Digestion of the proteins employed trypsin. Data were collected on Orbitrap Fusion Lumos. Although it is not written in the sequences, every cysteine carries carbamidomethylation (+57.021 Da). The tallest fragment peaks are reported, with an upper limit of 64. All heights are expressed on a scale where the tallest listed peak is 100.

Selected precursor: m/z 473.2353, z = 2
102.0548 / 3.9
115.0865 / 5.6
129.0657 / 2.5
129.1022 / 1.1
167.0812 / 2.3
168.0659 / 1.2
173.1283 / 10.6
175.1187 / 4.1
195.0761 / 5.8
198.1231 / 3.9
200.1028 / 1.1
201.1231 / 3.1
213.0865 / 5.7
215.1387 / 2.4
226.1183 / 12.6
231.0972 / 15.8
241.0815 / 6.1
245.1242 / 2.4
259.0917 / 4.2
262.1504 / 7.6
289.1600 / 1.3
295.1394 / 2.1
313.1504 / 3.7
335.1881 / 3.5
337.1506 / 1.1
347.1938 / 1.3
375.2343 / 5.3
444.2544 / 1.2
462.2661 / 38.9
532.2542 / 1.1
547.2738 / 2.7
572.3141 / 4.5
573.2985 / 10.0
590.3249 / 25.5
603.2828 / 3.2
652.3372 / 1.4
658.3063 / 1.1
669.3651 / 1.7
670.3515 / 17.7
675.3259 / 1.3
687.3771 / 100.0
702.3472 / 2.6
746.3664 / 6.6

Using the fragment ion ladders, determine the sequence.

For precursor m/z 473.2353 and charge 2+: neutral mass 944.456 Da.

In the y series, reading runs from the C-terminus and begins at water plus a proton (19.018):
y1 175.1187: +156.1009 = R
y2 262.1504: +87.0317 = S
y3 375.2343: +113.0839 = L/I
y4 462.2661: +87.0318 = S
y5 590.3249: +128.0588 = Q
y6 687.3771: +97.0522 = P
Last y ion to whole peptide (MH+): 258.09 = possibly E + E

Combined: [258.09]PQSLSR. These steps give only the mass of each gap. L stands for leucine or isoleucine, which have the same mass.

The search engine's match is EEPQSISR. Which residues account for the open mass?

258.09 Da is EE, whose residues add up to 258.085.
Its calculated mass is 944.456 Da, and the precursor gives 944.456.

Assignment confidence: near certain, 99%
Labelled peaks: 175.1187 = y1+; 262.1504 = y2+; 375.2343 = y3+; 462.2661 = y4+; 590.3249 = y5+; 687.3771 = y6+; 259.0917 = b2+; 245.1242 = y2-NH3+; 444.2544 = y4-H2O+; 572.3141 = y5-H2O+; 573.2985 = y5-NH3+; 669.3651 = y6-H2O+; 670.3515 = y6-NH3+; 335.1881 = y6-H2O++; 241.0815 = b2-H2O+; 102.0548 = a1+; 231.0972 = a2+; 173.1283 = internal SI-CO; 198.1231 = internal PQ-CO; 201.1231 = internal SI; 226.1183 = internal PQ; 295.1394 = internal PQS-H2O; 313.1504 = internal PQS